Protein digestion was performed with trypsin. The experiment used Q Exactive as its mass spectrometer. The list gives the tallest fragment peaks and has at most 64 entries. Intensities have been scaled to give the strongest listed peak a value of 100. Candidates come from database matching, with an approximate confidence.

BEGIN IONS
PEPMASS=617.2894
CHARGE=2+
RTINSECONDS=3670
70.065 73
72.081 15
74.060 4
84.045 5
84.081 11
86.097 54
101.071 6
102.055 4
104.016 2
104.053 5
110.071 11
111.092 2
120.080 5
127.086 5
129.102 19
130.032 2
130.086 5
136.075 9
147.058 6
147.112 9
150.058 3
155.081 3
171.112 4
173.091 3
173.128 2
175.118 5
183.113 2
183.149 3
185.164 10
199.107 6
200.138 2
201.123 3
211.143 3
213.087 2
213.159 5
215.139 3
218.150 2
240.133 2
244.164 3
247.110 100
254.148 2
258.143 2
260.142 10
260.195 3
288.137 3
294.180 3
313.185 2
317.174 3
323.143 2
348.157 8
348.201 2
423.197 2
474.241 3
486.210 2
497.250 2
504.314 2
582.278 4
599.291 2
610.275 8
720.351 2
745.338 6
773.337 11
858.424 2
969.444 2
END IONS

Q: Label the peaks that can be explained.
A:
70.065  imm P
74.060  imm T
86.097  imm L/I
104.053  imm M
110.071  imm H
136.075  imm Y
150.058  y1
171.112  int(TP-CO)
199.107  int(TP)
215.139  int(IT)
247.110  y2
260.142  a2
288.137  b2
323.143  int(ANH)
348.157  y3
486.210  int(ANHY)
582.278  a5
610.275  b5
745.338  a6
773.337  b6

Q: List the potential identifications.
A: IC[Propionamide]ANHYITPM
Confidence: 95%

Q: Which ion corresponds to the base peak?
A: That peak, m/z 247.110, is y2: the last 2 residues (PM), charge 1+.

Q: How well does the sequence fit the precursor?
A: The error is -3.2 ppm relative to the theoretical m/z of 617.2914.